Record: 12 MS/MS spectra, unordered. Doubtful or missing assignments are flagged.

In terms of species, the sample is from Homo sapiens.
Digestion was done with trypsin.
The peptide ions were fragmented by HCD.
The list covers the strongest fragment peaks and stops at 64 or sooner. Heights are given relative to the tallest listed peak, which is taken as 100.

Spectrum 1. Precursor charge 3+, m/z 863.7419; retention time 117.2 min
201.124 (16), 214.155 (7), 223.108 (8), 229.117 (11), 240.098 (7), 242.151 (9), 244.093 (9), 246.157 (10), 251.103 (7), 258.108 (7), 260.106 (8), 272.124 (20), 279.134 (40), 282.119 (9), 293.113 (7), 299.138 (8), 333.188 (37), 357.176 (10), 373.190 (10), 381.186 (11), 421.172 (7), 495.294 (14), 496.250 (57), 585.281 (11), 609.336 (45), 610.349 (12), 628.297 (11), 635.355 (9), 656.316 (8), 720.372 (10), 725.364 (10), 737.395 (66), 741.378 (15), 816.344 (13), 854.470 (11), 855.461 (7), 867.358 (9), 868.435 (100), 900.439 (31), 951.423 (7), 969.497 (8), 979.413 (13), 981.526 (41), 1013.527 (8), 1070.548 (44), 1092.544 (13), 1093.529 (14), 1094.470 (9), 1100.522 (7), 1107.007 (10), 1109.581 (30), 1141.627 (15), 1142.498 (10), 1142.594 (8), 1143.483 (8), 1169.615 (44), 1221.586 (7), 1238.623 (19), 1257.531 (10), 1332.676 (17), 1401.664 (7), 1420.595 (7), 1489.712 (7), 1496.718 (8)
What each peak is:
internal DL-CO: 201.12
internal QL-CO: 214.16
internal SY-CO: 223.11
internal DL: 229.12
internal EQ-H2O: 240.10
internal QL: 242.15
internal DQ: 244.09
y2: 246.16
internal SY: 251.10
internal EQ: 258.11
internal MQ: 260.11
b3: 272.12
internal YE: 293.11
y3: 333.19
internal LDQ: 357.18
internal QLM: 373.19
internal YEQ: 421.17
y4: 496.25
y5: 609.34
b6: 628.30
y6-NH3: 720.37
y6: 737.40
b7: 741.38
b8: 854.47
y7: 868.44
b9: 969.50
y8: 981.53
y9-NH3: 1092.54
y18-H2O++: 1093.53
b10: 1100.52
y9: 1109.58
y10-NH3: 1221.59
y10: 1238.62
Top candidate: GVDLDQLLDMSYEQLMQLYSAR with an M+1 precursor (prob. 90%)
Modified residues: none
Stretches of unproven order: G1-D3, L4-Q6, S11-Y12, A21-R22

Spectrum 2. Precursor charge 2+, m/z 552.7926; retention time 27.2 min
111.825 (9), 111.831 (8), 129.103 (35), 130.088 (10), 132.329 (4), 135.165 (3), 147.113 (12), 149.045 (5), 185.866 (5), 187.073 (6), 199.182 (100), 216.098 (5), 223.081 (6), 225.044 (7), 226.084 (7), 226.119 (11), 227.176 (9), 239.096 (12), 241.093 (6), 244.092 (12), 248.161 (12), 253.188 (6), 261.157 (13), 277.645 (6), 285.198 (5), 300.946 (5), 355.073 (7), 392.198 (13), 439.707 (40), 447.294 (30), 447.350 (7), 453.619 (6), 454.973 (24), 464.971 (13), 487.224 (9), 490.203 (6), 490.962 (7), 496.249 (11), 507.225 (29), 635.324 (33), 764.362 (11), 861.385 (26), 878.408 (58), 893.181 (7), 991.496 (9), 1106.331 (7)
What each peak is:
y1-H2O: 129.10
y1-NH3: 130.09
y1: 147.11
a2: 199.18
internal NE-CO: 216.10
internal NE-H2O: 226.08
b2: 227.18
internal NE: 244.09
y2: 261.16
y3: 392.20
y7++: 439.71
y4-NH3: 490.20
y8++: 496.25
y4: 507.23
y5: 635.32
y6: 764.36
y7-NH3: 861.39
y7: 878.41
y8: 991.50
Top candidate: LLNEKDMNK (prob. 99%)
Modified residues: none
Stretches of unproven order: none

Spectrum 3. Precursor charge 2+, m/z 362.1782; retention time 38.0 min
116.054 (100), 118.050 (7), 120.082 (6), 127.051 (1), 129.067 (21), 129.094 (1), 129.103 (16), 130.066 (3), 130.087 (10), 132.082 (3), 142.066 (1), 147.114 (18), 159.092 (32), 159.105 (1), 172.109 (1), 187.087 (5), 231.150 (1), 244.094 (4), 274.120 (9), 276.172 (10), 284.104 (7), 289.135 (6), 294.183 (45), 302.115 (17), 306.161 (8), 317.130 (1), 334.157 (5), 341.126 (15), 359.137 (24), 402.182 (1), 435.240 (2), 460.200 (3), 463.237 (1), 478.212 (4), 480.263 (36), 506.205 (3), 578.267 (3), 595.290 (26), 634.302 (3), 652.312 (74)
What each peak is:
immonium F: 120.08
b2: 129.07
y1-H2O: 129.10
y1-NH3: 130.09
y1: 147.11
immonium W: 159.09
b3: 244.09
internal DW-CO: 274.12
y2-H2O: 276.17
y2: 294.18
internal DW: 302.12
internal WF-CO: 306.16
internal WF: 334.16
internal GDW: 359.14
y3-NH3: 463.24
y3: 480.26
internal GDWF: 506.21
y4-NH3: 578.27
y4: 595.29
y5-H2O: 634.30
y5: 652.31
Top candidate: AGDWFK (prob. 99%)
Modified residues: none
Stretches of unproven order: none

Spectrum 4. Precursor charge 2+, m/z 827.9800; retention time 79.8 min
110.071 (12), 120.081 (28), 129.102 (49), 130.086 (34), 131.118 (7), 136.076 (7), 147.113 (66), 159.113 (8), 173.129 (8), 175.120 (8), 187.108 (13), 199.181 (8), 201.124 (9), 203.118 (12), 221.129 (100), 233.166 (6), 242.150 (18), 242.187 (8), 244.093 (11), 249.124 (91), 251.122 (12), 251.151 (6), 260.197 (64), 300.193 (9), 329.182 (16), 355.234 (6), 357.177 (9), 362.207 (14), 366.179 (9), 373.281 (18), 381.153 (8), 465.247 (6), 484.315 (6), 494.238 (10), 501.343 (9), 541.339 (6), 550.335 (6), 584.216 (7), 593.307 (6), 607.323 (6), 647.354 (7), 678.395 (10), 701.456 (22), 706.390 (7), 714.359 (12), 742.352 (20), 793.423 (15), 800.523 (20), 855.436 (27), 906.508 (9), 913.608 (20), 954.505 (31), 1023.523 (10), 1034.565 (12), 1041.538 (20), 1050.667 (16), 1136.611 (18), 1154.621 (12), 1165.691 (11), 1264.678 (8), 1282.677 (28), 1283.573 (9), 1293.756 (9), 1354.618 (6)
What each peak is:
immonium H: 110.07
immonium F: 120.08
y1-H2O: 129.10
y1-NH3: 130.09
y1: 147.11
internal VS-CO: 159.11
internal SL-CO: 173.13
internal VS: 187.11
internal SL: 201.12
a2: 221.13
internal IQ: 242.15
y2-H2O: 242.19
internal QD: 244.09
b2: 249.12
internal HL: 251.15
y2: 260.20
internal LVS: 300.19
internal SLQ: 329.18
internal LQI: 355.23
internal IQD: 357.18
b3: 362.21
internal DHL: 366.18
y3: 373.28
internal QDH: 381.15
internal DHLV: 465.25
y4-NH3: 484.32
internal IQDH: 494.24
y4: 501.34
y6: 701.46
a6: 714.36
b6: 742.35
y7: 800.52
b7: 855.44
y8: 913.61
b8: 954.51
b9-H2O: 1023.52
b9: 1041.54
y9: 1050.67
b10-H2O: 1136.61
b10: 1154.62
y10: 1165.69
b11-H2O: 1264.68
b11: 1282.68
y11: 1293.76
Top candidate: TFIQDHLVSLQILK (prob. 99%)
Modified residues: none
Stretches of unproven order: T1-F2

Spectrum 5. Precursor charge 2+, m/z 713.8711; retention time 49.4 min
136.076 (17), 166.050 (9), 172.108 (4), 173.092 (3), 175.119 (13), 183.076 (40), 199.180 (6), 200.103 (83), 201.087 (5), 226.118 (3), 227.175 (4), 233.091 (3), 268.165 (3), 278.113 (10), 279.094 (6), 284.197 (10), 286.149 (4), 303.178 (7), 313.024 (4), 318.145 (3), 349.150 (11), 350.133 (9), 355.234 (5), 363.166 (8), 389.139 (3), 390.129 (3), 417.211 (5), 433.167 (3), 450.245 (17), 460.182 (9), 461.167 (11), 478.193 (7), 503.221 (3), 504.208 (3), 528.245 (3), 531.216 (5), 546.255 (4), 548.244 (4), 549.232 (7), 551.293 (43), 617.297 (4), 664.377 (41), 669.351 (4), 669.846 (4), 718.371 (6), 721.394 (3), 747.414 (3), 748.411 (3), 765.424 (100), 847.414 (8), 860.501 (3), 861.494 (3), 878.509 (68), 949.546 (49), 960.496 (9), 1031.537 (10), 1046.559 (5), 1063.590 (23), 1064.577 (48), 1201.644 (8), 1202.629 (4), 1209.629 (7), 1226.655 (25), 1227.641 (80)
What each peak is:
immonium Y: 136.08
a2: 172.11
y1: 175.12
b2-NH3: 183.08
b2: 200.10
y2-NH3: 286.15
y2: 303.18
internal YN(deam)A: 350.13
b3: 363.17
y3: 450.25
b4-H2O: 460.18
b4-NH3: 461.17
b4: 478.19
b5-H2O: 531.22
b5: 549.23
y4: 551.29
y5: 664.38
y11-H2O++: 669.35
y11-H2O++ iso1: 669.85
y6-H2O: 747.41
y6: 765.42
y7-H2O: 860.50
y7: 878.51
y8: 949.55
y9-H2O: 1046.56
y9: 1064.58
y10-H2O: 1209.63
y10: 1227.64
Top candidate: AQYN(deam)ALTLTFQR (prob. 99%)
Modified residues: deamidation on N4
Stretches of unproven order: A1-Q2

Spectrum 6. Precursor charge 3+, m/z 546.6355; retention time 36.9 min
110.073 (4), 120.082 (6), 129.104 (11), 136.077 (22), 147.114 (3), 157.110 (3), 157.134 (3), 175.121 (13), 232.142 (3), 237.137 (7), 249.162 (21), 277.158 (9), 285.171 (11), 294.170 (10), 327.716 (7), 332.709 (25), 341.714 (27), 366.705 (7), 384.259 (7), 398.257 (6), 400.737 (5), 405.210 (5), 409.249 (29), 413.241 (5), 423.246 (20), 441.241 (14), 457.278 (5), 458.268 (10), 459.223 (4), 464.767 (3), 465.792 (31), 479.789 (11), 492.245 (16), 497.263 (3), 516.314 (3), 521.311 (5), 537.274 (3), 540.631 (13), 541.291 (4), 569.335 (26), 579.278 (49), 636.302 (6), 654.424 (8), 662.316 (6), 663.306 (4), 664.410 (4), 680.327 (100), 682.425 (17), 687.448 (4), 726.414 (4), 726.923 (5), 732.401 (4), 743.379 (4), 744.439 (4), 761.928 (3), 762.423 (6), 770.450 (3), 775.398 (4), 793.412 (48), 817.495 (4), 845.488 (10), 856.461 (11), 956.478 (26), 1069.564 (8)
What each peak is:
immonium H: 110.07
immonium F: 120.08
immonium Y: 136.08
y1-H2O: 157.11
y1: 175.12
internal LY-CO: 249.16
internal LY: 277.16
b4++: 285.17
b2: 294.17
b5-H2O++: 332.71
b5++: 341.71
y3: 405.21
a3: 413.24
b6++: 423.25
b3: 441.24
b7++: 479.79
y4: 492.25
b8-H2O++: 521.31
prec-H2O+++: 540.63
b4: 569.34
y5: 579.28
a5: 654.42
y6-H2O: 662.32
y6-NH3: 663.31
b5-H2O: 664.41
y6: 680.33
b5: 682.43
y7-H2O: 775.40
y7: 793.41
a6: 817.50
b6: 845.49
y8: 956.48
y9: 1069.56
Top candidate: RHFKLYLTSSTER (prob. 99%)
Modified residues: none
Stretches of unproven order: R1-H2, T11-E12

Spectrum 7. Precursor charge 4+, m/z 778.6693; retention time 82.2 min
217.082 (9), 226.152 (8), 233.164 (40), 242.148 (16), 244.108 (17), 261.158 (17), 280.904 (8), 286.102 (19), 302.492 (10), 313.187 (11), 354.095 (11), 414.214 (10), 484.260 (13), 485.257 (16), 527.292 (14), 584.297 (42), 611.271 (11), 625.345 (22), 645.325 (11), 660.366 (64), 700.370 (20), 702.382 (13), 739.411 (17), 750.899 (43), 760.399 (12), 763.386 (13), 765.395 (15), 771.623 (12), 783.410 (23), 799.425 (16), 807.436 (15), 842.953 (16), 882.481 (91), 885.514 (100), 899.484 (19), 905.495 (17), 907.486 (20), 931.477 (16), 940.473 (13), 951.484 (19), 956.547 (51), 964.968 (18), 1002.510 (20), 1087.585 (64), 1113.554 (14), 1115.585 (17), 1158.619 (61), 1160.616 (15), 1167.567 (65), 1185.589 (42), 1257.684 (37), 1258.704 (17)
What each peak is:
internal SE: 217.08
internal PK: 226.15
a2: 233.16
internal IQ: 242.15
internal GW: 244.11
b2: 261.16
internal IQA: 313.19
b9++: 485.26
b11-H2O++: 584.30
b5: 625.35
y6: 660.37
y14++: 750.90
b7-H2O: 765.40
b7: 783.41
y15++: 807.44
y16++: 842.95
b8: 882.48
y8: 885.51
b9-H2O: 951.48
y9: 956.55
y10: 1087.59
b21++: 1113.55
y11: 1158.62
b11-H2O: 1167.57
b11: 1185.59
y12: 1257.68
Top candidate: LFNHLSAVSESIQALGWVAMAPKPGPYVK with an M+1 precursor (prob. 90%)
Modified residues: none
Stretches of unproven order: L1-F2, N3-L5, S6-A7, E10-S11, I12-Q13, G16-W17, P22-K23, P24-K29

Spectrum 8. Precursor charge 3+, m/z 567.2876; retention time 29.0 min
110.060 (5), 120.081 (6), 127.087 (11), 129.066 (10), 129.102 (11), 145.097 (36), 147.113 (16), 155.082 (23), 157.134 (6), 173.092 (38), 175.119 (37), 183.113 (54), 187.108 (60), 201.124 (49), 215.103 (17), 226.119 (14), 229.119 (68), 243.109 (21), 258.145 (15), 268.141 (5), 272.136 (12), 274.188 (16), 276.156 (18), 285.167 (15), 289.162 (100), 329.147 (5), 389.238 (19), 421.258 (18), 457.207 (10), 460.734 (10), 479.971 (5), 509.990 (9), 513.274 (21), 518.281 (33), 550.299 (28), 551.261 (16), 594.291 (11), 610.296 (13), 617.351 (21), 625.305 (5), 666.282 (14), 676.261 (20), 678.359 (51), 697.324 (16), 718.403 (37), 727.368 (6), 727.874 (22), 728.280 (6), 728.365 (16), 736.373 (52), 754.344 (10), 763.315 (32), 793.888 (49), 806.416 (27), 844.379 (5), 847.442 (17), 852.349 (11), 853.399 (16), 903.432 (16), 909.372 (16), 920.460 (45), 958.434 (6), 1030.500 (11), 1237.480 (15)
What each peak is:
y1-H2O: 129.10
y1: 147.11
a2: 201.12
b2: 229.12
y2-H2O: 258.15
y2: 276.16
y3: 389.24
b4: 513.27
y4: 518.28
y11++: 594.29
y5: 617.35
y6: 718.40
y13-H2O++: 727.37
y13++: 736.37
y14++: 793.89
y7: 847.44
Top candidate: LDQRPGGEETVEIEK (prob. 99%)
Modified residues: none
Stretches of unproven order: Q3-R4, P5-E8

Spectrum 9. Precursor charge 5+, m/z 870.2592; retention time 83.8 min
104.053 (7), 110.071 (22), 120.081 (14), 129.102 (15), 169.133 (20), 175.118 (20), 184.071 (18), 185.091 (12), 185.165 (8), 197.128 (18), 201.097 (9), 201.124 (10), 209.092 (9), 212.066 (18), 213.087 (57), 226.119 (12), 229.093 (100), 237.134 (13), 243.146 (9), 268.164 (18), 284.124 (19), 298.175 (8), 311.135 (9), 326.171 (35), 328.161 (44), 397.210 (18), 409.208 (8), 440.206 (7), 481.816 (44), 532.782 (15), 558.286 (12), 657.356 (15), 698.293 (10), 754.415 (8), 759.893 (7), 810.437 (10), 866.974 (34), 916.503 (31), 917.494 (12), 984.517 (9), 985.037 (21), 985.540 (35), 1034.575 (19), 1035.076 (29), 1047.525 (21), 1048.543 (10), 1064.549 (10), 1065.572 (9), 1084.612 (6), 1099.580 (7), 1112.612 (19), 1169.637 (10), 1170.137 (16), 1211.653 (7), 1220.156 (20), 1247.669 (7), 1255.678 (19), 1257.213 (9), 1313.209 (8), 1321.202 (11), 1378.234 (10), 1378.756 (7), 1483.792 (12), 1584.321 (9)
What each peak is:
immonium M: 104.05
immonium H: 110.07
internal PV-CO: 169.13
y1: 175.12
internal PD-CO: 185.09
internal PV: 197.13
a2: 201.10
b2-NH3: 212.07
internal PD: 213.09
internal QP: 226.12
b2: 229.09
internal VH: 237.13
internal NK: 243.15
internal PVA: 268.16
b3-NH3: 311.14
internal EPV: 326.17
b3: 328.16
y9++: 532.78
y14++: 810.44
y15++: 866.97
y16++: 916.50
b9: 984.52
y17++: 985.04
y17++ iso1: 985.54
y18++: 1034.58
y18++ iso1: 1035.08
y9-NH3: 1047.53
y9: 1064.55
y20++: 1112.61
y21++: 1169.64
y21++ iso1: 1170.14
y22-NH3++: 1211.65
y22++: 1220.16
y23++: 1255.68
y24++: 1321.20
y27++: 1483.79
Top candidate: NNVVSVNKEPVAEPDIMATNGVVHVITNVLQPPANRPQER with an M+1 precursor (prob. 85%) / NNVVSVN(deam)KEPVAEPDIMATNGVVHVITNVLQPPANRPQER (prob. 5%)
The extra dalton could be deamidation or an isotope peak.
Modified residues: none
Stretches of unproven order: V4-E9, P10-E13, P14-I16, G21-V22, T27-Q31, P32-E39

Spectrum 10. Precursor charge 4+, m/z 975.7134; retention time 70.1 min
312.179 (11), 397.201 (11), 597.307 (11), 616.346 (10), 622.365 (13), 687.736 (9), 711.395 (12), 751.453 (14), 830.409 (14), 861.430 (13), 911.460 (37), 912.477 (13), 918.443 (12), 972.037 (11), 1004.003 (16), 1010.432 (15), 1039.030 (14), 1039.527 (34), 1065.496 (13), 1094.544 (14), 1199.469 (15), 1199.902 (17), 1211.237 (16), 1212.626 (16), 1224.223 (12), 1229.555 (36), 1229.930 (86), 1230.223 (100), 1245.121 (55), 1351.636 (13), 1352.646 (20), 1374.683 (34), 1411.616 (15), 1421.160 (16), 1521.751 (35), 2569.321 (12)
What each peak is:
y2: 312.18
y7: 751.45
y21+++: 830.41
y15++: 911.46
y18++: 1039.03
y9: 1039.53
y19-H2O++: 1094.54
y21++: 1245.12
y23++: 1352.65
y12: 1374.68
b12: 1411.62
y24++: 1421.16
y13: 1521.75
Top candidate: IVGGWEC(cam)EQHSQPWQ(deam)AALYHFSTFQC(cam)GGILVHR (prob. 60%) / IVGGWEC(cam)EQHSQPWQAALYHFSTFQC(cam)GGILVHR with an M+1 precursor (prob. 25%)
The extra dalton could be deamidation or an isotope peak.

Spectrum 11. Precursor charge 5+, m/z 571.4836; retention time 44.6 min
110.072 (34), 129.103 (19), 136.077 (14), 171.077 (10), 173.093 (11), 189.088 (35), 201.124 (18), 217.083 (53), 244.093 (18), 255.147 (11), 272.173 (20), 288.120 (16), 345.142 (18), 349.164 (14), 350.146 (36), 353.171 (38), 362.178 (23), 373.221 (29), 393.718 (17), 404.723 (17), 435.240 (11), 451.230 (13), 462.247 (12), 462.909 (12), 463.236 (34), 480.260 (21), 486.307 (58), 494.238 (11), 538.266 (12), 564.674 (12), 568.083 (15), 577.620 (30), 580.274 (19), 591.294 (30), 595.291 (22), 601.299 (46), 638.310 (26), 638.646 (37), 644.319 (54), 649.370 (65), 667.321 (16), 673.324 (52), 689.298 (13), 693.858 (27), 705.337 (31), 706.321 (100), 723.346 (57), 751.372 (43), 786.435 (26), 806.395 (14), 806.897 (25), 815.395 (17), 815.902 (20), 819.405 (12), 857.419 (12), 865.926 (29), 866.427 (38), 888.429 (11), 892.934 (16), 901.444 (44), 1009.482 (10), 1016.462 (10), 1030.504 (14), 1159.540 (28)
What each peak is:
immonium H: 110.07
immonium Y: 136.08
internal AT: 173.09
internal SE-CO: 189.09
internal LS: 201.12
internal SE: 217.08
internal QD: 244.09
y2-NH3: 255.15
y2: 272.17
internal SEA: 288.12
internal TQD: 345.14
b3-H2O: 349.16
b3-NH3: 350.15
b6-H2O++: 353.17
b6++: 362.18
y3: 373.22
y6++: 393.72
y7++: 451.23
b4-H2O: 462.25
y11+++: 462.91
b4-NH3: 463.24
b4: 480.26
y4: 486.31
internal HLQD: 494.24
prec-NH3^5: 568.08
y14+++: 577.62
y9++: 580.27
b5-NH3: 591.29
y15+++: 601.30
y10++: 644.32
y5: 649.37
y17+++: 673.32
y11++: 693.86
b6-H2O: 705.34
b6-NH3: 706.32
b6: 723.35
y12++: 751.37
y6: 786.44
y13-H2O++: 806.40
y13-NH3++: 806.90
y13++: 815.40
y13++ iso1: 815.90
b7-NH3: 819.41
y14-NH3++: 857.42
y14++: 865.93
y14++ iso1: 866.43
y15-NH3++: 892.93
y17++: 1009.48
y8: 1030.50
y9: 1159.54
Top candidate: QTHLQDLSEATQDVKEEN(deam)HYLTPR (prob. 99%)
Modified residues: deamidation on N18
Stretches of unproven order: Q1-L4, Q5-D6, S8-E9, P23-R24

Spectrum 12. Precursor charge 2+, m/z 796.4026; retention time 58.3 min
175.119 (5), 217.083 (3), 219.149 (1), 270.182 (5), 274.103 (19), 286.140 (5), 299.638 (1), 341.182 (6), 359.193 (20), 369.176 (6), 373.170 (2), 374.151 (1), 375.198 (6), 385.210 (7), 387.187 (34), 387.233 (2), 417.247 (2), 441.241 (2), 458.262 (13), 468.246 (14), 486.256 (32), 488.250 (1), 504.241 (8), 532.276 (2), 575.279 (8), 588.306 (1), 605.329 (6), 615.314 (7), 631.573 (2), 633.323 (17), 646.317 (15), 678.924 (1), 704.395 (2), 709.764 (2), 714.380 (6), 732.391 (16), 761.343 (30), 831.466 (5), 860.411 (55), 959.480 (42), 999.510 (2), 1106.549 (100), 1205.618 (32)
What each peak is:
y1: 175.12
b2: 217.08
internal GLV: 270.18
b3: 274.10
internal DGL: 286.14
a4: 359.19
b4-H2O: 369.18
y3: 375.20
internal DGLV: 385.21
b4: 387.19
internal GLVF: 417.25
a5: 458.26
b5-H2O: 468.25
b5: 486.26
y4: 504.24
y5: 575.28
a6: 605.33
b6-H2O: 615.31
b6: 633.32
y6: 646.32
a7: 704.40
b7-H2O: 714.38
b7: 732.39
y7: 761.34
b8: 831.47
y8: 860.41
y9: 959.48
b10-H2O: 999.51
y10: 1106.55
y11: 1205.62
Top candidate: TDGLVFVVDAAEAER (prob. 99%)
Modified residues: none
Stretches of unproven order: T1-D2, A13-E14